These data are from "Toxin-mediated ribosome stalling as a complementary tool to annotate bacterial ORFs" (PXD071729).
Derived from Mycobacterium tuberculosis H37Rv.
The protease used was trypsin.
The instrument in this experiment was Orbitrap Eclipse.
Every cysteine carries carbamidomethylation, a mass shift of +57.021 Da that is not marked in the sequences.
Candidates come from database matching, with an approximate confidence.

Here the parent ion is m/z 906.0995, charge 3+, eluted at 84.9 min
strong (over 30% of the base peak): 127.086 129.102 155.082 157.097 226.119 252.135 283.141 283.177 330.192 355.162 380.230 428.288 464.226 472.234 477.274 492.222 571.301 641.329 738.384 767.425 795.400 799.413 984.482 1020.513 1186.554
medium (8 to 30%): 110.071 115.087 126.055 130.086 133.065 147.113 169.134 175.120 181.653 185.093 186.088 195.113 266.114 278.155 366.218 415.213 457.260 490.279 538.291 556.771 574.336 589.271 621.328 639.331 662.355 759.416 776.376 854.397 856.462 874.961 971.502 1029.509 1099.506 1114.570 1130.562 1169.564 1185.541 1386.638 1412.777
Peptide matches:
  PEQHPPITETTTGAASNGCPVVGHMK (very high)
Molecular formula: C114H182N34O39S2
Theoretical neutral mass: 2715.2745 Da
Share of listed intensity explained: 36%
Bond coverage: 15 of 25
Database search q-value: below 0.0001
From protein: Catalase-peroxidase (katG, P9WIE5)
Species: Mycobacterium tuberculosis
Neutral mass: 2715.277 Da
Residues whose order the peaks leave open: P1-Q3, P6-I7, T8-E9, T11-A15, S16-N17, P20-V21
Fragment annotation: 110.071: imm. H; 129.102: y1-H2O+; 130.086: y1-NH3+; 147.113: y1+; 278.155: y2+; 355.162: b3+; 415.213: y3+; 464.226: y8++; 472.234: y4+; 490.279: PVVGH internal; 492.222: b4+; 538.291: PPITE internal; 556.771: b10-H2O++; 571.301: y5+; 589.271: b5+; 767.425: y7+; 799.413: b7+; 984.482: y9+; 1029.509: b9+; 1130.562: b10+; 1185.541: y11+; 1186.554: y11+ isotope